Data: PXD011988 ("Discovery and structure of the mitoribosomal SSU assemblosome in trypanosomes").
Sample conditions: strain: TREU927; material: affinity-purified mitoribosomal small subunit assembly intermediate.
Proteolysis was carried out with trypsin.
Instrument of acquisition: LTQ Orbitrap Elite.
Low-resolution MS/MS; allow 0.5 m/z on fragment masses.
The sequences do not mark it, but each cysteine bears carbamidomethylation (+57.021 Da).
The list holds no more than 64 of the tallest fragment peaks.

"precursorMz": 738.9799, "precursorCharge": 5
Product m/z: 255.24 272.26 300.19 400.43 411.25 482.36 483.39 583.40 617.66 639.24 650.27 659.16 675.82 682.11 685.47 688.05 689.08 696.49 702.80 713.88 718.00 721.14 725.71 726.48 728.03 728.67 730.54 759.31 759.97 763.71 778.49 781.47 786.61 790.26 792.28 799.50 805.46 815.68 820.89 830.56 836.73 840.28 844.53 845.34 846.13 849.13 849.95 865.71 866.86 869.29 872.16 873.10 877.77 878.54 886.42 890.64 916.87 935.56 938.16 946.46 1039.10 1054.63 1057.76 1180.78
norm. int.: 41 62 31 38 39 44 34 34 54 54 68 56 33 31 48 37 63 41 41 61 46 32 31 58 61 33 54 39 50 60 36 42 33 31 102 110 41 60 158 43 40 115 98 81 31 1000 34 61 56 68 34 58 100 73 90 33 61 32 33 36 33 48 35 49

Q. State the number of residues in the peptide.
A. Length: 31 residues.

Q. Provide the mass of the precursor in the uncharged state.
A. M = (m/z − 1.00728) × 5 = 3689.863 Da.

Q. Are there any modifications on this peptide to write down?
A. Modifications to report: none.

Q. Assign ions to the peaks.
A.
- y3, 411.25
- y4, 482.36
- y5, 583.40
- y7, 799.50
- y8, 946.46
- b2, 300.19
- b13²⁺, 820.89
- a2, 272.26

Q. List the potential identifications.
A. WLLIDMRPNHYISPSHTLLSPCLFDTTAVHR
Assignment confidence: 99%